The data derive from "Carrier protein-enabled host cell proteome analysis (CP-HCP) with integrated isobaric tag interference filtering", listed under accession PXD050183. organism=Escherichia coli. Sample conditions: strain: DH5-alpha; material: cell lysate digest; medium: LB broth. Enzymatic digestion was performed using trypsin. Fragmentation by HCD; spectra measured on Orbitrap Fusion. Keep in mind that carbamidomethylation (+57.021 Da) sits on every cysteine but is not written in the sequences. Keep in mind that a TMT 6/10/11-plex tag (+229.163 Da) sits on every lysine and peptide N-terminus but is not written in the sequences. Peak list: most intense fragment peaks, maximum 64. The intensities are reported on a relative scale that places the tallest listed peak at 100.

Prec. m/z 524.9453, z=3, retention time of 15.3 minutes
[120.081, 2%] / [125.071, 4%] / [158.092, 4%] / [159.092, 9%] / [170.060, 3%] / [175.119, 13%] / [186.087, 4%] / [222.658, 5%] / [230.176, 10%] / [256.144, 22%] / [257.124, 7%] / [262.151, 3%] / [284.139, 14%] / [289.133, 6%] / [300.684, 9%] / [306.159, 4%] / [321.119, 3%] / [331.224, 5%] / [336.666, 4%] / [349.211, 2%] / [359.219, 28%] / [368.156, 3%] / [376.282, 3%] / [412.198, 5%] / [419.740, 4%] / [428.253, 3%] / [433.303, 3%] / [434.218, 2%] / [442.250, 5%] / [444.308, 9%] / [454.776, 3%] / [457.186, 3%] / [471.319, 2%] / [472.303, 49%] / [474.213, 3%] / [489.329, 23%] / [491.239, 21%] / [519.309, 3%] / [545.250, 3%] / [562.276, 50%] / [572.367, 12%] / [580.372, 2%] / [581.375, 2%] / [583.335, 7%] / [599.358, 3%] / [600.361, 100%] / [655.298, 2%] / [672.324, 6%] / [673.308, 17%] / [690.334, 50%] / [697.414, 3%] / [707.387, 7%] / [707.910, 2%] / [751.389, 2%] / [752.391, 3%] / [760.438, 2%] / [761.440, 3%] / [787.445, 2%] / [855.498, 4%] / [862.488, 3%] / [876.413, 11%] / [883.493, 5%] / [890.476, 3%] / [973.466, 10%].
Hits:
#1 EIQPWQAGQMR - 99%
Mods: only the fixed ones; Formula: C66[13C]4H110N19[15N]O19S; Error: +3.8 ppm; Matched intensity: 59%; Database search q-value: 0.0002; Residues the ladder does not order: E1-Q3
What each peak is: 600.361 (b3), 562.276 (y5), 690.334 (y6), 256.144 (internal PW-CO), 491.239 (y4), 673.308 (y6-NH3), 284.139 (internal PW), 175.119 (y1), 876.413 (y7), 973.466 (y8), 159.092 (immonium W), 257.124 (internal QAG), 289.133 (y2-NH3), 883.493 (b5), 412.198 (internal QPW), 158.092 (y1-NH3), 186.087 (internal GQ), 855.498 (a5), 306.159 (y2), 474.213 (y4-NH3), 697.414 (b4), 545.250 (y5-NH3), 434.218 (y3)